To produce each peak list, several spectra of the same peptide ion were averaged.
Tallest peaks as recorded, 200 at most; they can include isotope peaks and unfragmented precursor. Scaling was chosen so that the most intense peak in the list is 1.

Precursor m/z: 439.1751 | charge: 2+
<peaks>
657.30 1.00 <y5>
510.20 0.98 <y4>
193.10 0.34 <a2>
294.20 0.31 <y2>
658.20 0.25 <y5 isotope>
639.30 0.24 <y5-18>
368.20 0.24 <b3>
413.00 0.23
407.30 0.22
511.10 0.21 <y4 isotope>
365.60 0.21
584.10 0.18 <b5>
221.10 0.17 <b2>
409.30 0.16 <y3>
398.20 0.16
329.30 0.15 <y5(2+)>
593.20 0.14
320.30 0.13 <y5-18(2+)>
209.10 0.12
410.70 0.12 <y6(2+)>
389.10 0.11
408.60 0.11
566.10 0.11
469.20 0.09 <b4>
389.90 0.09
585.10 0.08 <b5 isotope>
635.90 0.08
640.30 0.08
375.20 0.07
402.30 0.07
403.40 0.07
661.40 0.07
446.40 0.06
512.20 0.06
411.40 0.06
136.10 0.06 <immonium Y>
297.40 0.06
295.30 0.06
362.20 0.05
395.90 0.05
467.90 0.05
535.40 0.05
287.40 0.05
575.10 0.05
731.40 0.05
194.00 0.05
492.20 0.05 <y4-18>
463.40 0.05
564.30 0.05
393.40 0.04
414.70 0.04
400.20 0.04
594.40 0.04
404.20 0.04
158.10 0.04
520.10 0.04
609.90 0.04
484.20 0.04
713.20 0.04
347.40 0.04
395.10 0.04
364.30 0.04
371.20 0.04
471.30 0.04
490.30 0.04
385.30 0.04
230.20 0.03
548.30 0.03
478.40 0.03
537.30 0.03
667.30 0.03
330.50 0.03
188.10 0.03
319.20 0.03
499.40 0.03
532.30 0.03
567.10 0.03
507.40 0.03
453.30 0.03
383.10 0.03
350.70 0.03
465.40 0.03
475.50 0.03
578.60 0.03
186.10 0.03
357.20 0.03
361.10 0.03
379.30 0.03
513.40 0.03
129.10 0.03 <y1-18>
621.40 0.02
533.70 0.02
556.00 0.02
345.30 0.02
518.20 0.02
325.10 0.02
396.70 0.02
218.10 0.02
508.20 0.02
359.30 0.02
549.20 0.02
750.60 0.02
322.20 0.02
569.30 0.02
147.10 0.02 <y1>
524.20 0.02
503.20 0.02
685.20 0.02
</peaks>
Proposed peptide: GYM[Oxidation]TDM[Oxidation]K (very strong, 99%)
Modified residues: oxidation on M3 and oxidation on M6; Bond coverage: 6 of 6; Taxon: Escherichia coli

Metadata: Taxon: Escherichia coli. Fragmentation used: CID. Fragment masses are of low resolution, good to about 0.5 m/z.